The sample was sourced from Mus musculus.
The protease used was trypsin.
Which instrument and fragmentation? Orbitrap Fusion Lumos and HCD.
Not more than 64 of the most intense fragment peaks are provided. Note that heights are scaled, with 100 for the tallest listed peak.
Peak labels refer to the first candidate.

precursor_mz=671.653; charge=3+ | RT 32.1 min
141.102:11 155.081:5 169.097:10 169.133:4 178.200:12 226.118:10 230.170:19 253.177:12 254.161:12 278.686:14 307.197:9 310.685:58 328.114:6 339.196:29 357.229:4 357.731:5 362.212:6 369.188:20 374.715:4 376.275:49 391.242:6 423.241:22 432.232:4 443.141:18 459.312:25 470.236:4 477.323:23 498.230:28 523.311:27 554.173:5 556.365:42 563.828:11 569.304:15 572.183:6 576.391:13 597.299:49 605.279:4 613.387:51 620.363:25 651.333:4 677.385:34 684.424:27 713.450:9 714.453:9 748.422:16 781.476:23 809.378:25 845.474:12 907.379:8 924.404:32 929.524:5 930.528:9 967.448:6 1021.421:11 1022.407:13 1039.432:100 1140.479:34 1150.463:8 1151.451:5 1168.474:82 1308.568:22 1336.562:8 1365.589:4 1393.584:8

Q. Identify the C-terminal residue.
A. Lysine (K).

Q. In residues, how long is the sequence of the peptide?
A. 16 residues long.

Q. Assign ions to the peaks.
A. 1039.43 b9; 1168.47 b10; 310.69 y3++; 613.39 y4-CH4SO; 597.30 b5; 376.28 y1; 556.37 y3-CH4SO; 677.39 y4; 1140.48 a10; 924.40 b8; 339.20 y4++; 498.23 b4; 684.42 y5-CH4SO; 523.31 y2; 459.31 y2-CH4SO; 620.36 y3; 809.38 b7; 781.48 y6-CH4SO; 1308.57 a12; 423.24 y6++; 369.19 b3; 230.17 intact tag; 443.14 int. PDDD; 748.42 y5; 569.30 a5; 278.69 y3-CH4SO++; 1022.41 b9-NH3; 254.16 b2; 845.47 y6; 1021.42 b9-H2O; 141.10 int. PA-CO; 226.12 int. PAG; 169.10 int. PA; 307.20 y4-CH4SO++; 1150.46 b10-H2O; 1336.56 b12; 1393.58 b13; 907.38 b8-NH3; 391.24 y6-CH4SO++; 572.18 int. PDDDE; 328.11 int. PDD; 155.08 int. GP; 1151.45 b10-NH3; 470.24 a4; 1365.59 a13; 374.72 y5++

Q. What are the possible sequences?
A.
* RPDEVPDDDEPAGPM[+15.9949]K[+229.1629] (prob. 99%)

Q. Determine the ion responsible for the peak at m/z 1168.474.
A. m/z 1168.474, ion b10, the first 10 residues (RPDEVPDDDE), charge 1+.

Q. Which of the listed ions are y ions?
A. y1, y2, y3, y4, y5 and y6.